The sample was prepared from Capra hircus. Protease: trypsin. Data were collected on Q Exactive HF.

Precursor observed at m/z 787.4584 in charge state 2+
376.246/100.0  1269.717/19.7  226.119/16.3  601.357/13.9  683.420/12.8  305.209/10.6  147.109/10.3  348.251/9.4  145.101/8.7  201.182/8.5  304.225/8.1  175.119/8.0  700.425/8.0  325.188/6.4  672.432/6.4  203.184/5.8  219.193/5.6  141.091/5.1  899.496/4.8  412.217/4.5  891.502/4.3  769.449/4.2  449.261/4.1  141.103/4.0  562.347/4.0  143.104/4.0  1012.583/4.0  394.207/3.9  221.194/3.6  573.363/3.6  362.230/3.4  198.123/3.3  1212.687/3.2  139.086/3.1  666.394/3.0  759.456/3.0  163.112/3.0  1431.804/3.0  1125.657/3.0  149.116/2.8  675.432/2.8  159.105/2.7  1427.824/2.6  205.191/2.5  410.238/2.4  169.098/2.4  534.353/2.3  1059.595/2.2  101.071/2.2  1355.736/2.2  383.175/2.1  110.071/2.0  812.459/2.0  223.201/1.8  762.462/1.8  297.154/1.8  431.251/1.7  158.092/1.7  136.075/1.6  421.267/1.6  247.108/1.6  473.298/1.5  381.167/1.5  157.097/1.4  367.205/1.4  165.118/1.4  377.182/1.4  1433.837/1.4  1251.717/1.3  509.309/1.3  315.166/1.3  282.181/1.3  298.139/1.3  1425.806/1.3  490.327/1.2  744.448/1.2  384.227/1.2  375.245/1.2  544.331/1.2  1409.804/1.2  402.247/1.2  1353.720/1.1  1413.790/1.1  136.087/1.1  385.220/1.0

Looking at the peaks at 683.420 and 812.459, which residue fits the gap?
The spacing of 129.039 matches glutamate (E), whose residue mass is 129.043.

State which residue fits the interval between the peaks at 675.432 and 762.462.
Peak-to-peak difference 87.030; matches serine (S), residue mass 87.032.

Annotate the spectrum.
101.071: Imm-Q; 158.092: y1-NH3; 175.119: y1; 305.209: cleaved tag; 362.230: b1; 385.220: y3-NH3; 402.247: y3; 421.267: a2; 431.251: b2-H2O; 449.261: b2; 534.353: a3; 544.331: b3-H2O; 562.347: b3; 666.394: y6-NH3; 675.432: b4; 683.420: y6; 744.448: b5-H2O; 762.462: b5; 812.459: y7; 891.502: b6; 899.496: y8; 1012.583: y9; 1059.595: b8; 1125.657: y10; 1212.687: y11

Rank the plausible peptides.
(+304.21)-GSLLSEPAIQVR (99%)